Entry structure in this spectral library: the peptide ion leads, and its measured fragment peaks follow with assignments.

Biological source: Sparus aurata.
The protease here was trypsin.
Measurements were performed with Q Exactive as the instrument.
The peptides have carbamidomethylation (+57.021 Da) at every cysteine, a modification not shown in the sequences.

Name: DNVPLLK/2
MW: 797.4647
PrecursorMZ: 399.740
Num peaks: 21
57.191 44
60.080 45
70.066 48 P immonium
72.081 50 V immonium
72.144 46
86.097 67 L/I immonium
92.298 44
92.490 100
110.561 54
130.086 53 y1-NH3
147.113 85 y1
152.000 49
159.677 44
230.077 86 b2
251.348 44
375.819 54
395.730 44
470.330 57 y4
484.490 50
514.307 50
819.703 51
Confidence: 0.85

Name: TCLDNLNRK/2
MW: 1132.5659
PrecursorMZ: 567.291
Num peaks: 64
84.045 17
84.081 28 K-NH3 immonium
86.097 86 L/I immonium
101.071 15
102.055 9
108.781 5
110.071 24
119.082 100
129.102 31 y1-H2O
130.086 12 y1-NH3
133.043 6 C(cam) immonium
136.076 12
144.408 5
145.097 12
147.112 12 y1
157.097 8
171.076 9
173.128 18
175.118 13
183.076 6
185.164 5
187.071 5
197.127 5
199.071 5
199.180 10
201.123 9
204.134 5
218.059 5
218.150 6
227.048 29
234.090 22 a2
240.134 8
246.126 17
258.144 6
262.085 77 b2
266.149 5
275.171 6
284.160 13
289.162 5
388.191 5
389.145 6 internal CLD
400.227 6 y3-NH3
417.256 18 y3
436.749 14 y7(2+)
442.255 5
508.251 7 y8-NH3(2+)
516.287 6
516.766 28 y8(2+)
530.340 17 y4
531.288 6
627.354 6 y5-NH3
630.103 5
631.314 8
644.382 43 y5
677.322 8
742.379 15 y6-NH3
744.404 5
745.394 5
759.409 45 y6
775.369 8
855.465 7 y7-NH3
872.492 43 y7
889.437 5
1065.102 5
Confidence: 0.99